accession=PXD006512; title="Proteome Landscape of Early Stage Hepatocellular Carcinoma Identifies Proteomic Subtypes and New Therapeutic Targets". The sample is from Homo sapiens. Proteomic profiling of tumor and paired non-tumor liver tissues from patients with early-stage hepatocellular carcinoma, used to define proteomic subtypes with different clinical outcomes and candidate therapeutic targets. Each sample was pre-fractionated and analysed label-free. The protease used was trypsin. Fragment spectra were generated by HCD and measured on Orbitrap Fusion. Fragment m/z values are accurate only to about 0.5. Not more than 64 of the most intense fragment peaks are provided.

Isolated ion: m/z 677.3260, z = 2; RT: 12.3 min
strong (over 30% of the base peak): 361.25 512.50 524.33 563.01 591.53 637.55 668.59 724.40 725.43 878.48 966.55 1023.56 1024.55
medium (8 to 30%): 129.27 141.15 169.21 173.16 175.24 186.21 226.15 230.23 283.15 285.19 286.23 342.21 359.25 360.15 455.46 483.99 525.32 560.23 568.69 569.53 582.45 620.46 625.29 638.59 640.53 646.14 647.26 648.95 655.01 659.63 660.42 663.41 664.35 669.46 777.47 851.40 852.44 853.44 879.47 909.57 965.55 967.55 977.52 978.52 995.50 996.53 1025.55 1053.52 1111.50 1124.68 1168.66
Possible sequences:
1. GDGTGGK(cam)SIYGER [0.70]
Precursor neutral mass: 1352.637 Da
Fragment annotation: 724.40 -> y6, 1023.56 -> y9, 591.53 -> y11^2, 668.59 -> prec-H2O^2, 512.50 -> y9^2, 524.33 -> y4, 637.55 -> y5, 725.43 -> y6 iso1, 966.55 -> y8, 563.01 -> y10^2, 1024.55 -> y9 iso1, 361.25 -> y3, 175.24 -> y1, 967.55 -> y8 iso1, 909.57 -> y7, 638.59 -> y5 iso1, 648.95 -> y12^2, 483.99 -> y8^2, 230.23 -> b3, 525.32 -> y4 iso1, 455.46 -> y7^2, 173.16 -> b2, 1124.68 -> y10, 965.55 -> a10